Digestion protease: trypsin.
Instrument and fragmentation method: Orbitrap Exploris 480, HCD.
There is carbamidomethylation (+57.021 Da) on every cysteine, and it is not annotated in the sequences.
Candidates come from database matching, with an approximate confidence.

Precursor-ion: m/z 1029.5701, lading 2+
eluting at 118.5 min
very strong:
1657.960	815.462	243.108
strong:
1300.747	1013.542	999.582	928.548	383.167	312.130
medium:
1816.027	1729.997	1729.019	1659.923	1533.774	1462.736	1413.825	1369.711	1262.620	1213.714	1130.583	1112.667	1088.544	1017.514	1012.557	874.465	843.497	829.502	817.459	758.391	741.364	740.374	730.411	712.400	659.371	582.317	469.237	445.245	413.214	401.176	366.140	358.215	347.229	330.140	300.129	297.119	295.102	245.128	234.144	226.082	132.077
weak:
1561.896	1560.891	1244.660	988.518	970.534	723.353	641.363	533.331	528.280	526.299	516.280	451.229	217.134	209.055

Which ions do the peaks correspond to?
234.144 [y2+] | 347.229 [y3+] | 533.331 [y5+] | 815.462 [y8+] | 928.548 [y9+] | 999.582 [y10+] | 1112.667 [y11+] | 1213.714 [y12+] | 1300.747 [y13+] | 1413.825 [y14+] | 1560.891 [y15+] | 1657.960 [y16+] | 1816.027 [y18+] | 243.108 [b2+] | 330.140 [b3+] | 401.176 [b4+] | 758.391 [b7+] | 1130.583 [b11+] | 226.082 [b2-NH3+] | 312.130 [b3-H2O+] | 383.167 [b4-H2O+] | 740.374 [b7-H2O+] | 741.364 [b7-NH3+] | 217.134 [internal PF-CO] | 245.128 [internal PF] | 358.215 [internal PFL] | 445.245 [internal PFLS] | 469.237 [internal PNASV] | 1561.896 [y15+ isotope]

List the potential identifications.
#1 NQSAPFLSTLALPNASVISK 0.99
Likely also present: NNALIASLSSAVESVSGQSPK (2+), giving 300.129 [b3+] | 413.214 [b4+] | 516.280 [y5+] | 526.299 [b5+] | 1017.514 [y10+] | 1262.620 [y13+] | 1462.736 [y15+] | 1533.774 [y16+]